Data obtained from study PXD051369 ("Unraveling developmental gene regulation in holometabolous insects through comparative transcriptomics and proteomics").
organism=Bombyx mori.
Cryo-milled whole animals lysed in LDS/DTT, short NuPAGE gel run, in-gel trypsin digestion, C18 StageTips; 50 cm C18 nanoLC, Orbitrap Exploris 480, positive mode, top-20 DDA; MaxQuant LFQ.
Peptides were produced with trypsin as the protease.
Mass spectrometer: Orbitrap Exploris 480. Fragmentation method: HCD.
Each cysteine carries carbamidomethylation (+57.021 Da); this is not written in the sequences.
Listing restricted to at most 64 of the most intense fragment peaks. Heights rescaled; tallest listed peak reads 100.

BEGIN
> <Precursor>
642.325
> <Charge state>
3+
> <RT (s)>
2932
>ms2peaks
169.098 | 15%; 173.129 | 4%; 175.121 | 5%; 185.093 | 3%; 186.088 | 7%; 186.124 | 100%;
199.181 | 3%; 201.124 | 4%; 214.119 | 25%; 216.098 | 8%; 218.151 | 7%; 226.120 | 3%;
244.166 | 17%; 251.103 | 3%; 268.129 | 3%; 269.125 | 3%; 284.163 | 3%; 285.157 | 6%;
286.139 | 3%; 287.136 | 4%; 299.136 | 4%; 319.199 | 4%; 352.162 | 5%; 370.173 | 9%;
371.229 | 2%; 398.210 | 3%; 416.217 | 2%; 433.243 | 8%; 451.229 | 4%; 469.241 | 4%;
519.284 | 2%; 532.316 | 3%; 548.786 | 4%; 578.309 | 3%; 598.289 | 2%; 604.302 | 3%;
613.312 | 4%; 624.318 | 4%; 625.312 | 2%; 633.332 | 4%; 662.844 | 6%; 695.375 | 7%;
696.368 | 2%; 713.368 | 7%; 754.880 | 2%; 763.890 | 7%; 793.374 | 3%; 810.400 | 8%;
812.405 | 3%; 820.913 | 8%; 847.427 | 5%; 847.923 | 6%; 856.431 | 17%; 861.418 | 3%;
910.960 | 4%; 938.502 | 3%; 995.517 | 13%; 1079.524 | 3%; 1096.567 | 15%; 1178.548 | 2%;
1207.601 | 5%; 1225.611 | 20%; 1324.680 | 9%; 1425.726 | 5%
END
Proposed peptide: NVANTTVETGKDYVNTAK (prob. 0.99)
Mods: none
Formula: C81H133N23O31
Theoretical neutral mass: 1923.9538 Da
Measured neutral mass: 1923.953 Da
Residues the ladder does not order: N1-V2, A17-K18
Peak labels:
| m/z | ion |
|---|---|
| 186.088 | int AN |
| 186.124 | a2 |
| 201.124 | y2-NH3 |
| 214.119 | b2 |
| 216.098 | int NT |
| 218.151 | y2 |
| 268.129 | b3-NH3 |
| 269.125 | int ANT-H2O |
| 285.157 | b3 |
| 287.136 | int ANT |
| 319.199 | y3 |
| 416.217 | y4-NH3 |
| 433.243 | y4 |
| 532.316 | y5 |
| 548.786 | y10++ |
| 604.302 | y11-H2O++ |
| 613.312 | y11++ |
| 662.844 | y12++ |
| 695.375 | y6 |
| 713.368 | y13++ |
| 754.880 | y14-H2O++ |
| 763.890 | y14++ |
| 793.374 | y7-NH3 |
| 810.400 | y7 |
| 812.405 | y15-NH3++ |
| 820.913 | y15++ |
| 847.427 | y16-H2O++ |
| 847.923 | y16-NH3++ |
| 856.431 | y16++ |
| 938.502 | y8 |
| 995.517 | y9 |
| 1096.567 | y10 |
| 1207.601 | y11-H2O |
| 1225.611 | y11 |
| 1324.680 | y12 |
| 1425.726 | y13 |